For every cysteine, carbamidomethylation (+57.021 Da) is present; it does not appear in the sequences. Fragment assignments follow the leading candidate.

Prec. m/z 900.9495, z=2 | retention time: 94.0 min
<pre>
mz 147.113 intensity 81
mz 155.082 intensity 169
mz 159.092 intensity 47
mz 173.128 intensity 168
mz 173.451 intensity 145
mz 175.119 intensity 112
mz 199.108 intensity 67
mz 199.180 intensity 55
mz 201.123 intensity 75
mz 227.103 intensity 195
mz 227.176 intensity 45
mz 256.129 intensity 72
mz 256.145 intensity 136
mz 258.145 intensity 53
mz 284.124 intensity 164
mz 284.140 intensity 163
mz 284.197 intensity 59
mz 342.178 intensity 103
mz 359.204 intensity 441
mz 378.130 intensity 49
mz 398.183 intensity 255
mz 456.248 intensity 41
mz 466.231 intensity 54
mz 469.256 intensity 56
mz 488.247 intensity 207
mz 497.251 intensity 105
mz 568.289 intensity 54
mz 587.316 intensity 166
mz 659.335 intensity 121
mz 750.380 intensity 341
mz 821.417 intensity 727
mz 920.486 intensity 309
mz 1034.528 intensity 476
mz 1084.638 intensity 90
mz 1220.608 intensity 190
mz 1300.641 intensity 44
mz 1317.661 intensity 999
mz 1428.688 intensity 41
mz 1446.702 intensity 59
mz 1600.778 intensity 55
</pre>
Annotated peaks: y_11+ at 1317.661; y_7+ at 821.417; y_9+ at 1034.528; y_3+ at 359.204; y_6+ at 750.380; y_8+ at 920.486; internal PWN at 398.183; y_4+ at 488.247; internal PE at 227.103; y_10+ at 1220.608; internal GP at 155.082; a_2+ at 173.128; y_5+ at 587.316; internal GPE at 284.124; internal PW at 284.140; internal PW-CO at 256.145; y_11++ at 659.335; y_1+ at 175.119; internal PWNV at 497.251; y_3-NH3+ at 342.178; b_2+ at 201.123; internal PE-CO at 199.108; y_12+ at 1446.702; y_14+ at 1600.778; b_5-H2O+ at 466.231; internal PWNVA at 568.289; b_3+ at 258.145; immonium W at 159.092; y_11-NH3+ at 1300.641; y_12-H2O+ at 1428.688
Top hit: SLGPEPWNVAYVEPSR (confidence 0.99)
Elemental formula: C82H121N21O25
Calculated mass: 1799.8842 Da
Precursor mass error: +0.1 ppm
Species: Fusobacterium nucleatum
Observed mass: 1799.884 Da

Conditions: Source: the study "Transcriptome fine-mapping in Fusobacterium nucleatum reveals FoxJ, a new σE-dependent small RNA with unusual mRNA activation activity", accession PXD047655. Sample from Fusobacterium nucleatum subsp. nucleatum ATCC 23726. Experimental condition: strain: ATCC 23726; material: cells; genome: NZ_CP028109.1. Digestion: trypsin. Data were collected with HCD fragmentation on Orbitrap Fusion.